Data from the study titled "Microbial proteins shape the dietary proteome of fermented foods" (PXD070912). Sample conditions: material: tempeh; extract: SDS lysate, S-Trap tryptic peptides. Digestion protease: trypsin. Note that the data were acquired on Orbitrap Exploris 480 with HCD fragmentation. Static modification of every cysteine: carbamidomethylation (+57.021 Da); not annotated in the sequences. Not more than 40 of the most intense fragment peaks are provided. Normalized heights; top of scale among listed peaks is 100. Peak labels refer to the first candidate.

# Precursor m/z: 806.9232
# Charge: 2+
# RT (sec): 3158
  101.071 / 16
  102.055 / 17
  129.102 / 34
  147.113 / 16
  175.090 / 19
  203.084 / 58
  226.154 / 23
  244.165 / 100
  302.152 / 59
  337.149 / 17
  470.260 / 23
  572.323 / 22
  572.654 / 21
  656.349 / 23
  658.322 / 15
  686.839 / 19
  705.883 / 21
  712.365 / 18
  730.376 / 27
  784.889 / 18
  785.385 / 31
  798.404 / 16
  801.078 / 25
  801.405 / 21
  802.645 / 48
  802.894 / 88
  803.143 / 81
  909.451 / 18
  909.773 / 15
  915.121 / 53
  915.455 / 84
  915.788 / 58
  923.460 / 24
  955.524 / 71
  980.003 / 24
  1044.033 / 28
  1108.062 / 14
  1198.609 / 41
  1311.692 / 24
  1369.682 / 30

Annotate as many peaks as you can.
y1 +K: 147.113
y2 +P: 244.165
y4 +PE: 470.260
y6 +PY: 730.376
y8 +PK: 955.524
y10 +NE: 1198.609
y11 +L: 1311.692
y11^2: 656.349
y12^2 +V: 705.883
b2 +MA: 203.084
b3 +V: 302.152
b6 +LNE: 658.322
b12: 1369.682
y1-18: 129.102
y2-18: 226.154
y6-18: 712.365
a2: 175.090
p-17^2: 798.404
immonium E: 102.055

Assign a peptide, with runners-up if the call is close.
MAVLNEPKPYPEPK
Match probability: 0.99
Runners-up: n/a

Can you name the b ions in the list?
b2, b3, b6 and b12.

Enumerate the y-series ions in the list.
y1, y2, y4, y6, y8, y10, y11 and y12.

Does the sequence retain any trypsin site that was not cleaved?
Zero.